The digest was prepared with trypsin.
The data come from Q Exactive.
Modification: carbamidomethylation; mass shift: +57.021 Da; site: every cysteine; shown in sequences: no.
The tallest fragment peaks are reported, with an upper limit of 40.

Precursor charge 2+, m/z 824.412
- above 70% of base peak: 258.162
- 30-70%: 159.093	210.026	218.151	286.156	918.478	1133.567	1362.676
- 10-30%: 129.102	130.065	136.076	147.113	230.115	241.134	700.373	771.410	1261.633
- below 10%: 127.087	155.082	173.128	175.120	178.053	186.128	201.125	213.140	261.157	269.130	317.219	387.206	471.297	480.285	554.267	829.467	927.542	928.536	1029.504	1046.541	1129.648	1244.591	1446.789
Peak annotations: 147.11 -> y1 | 218.15 -> y2 | 317.22 -> y3 | 480.29 -> y4 | 700.37 -> y6 | 771.41 -> y7 | 918.48 -> y8 | 1046.54 -> y9 | 1133.57 -> y10 | 1261.63 -> y11 | 1362.68 -> y12 | 286.16 -> b2 | 387.21 -> b3 | 129.10 -> y1-H2O | 201.13 -> y2-NH3 | 1029.50 -> y9-NH3 | 1244.59 -> y11-NH3 | 258.16 -> a2 | 230.12 -> internal TQ | 136.08 -> imm(Y) | 159.09 -> imm(W)
Match: WVTQSQFAGYYVAK
Conf.: confident
Modifications: none
Molecular formula: C79H110N18O21
Theoretical neutral mass: 1646.8093 Da
Matched intensity: 74%
Neutral mass: 1646.809 Da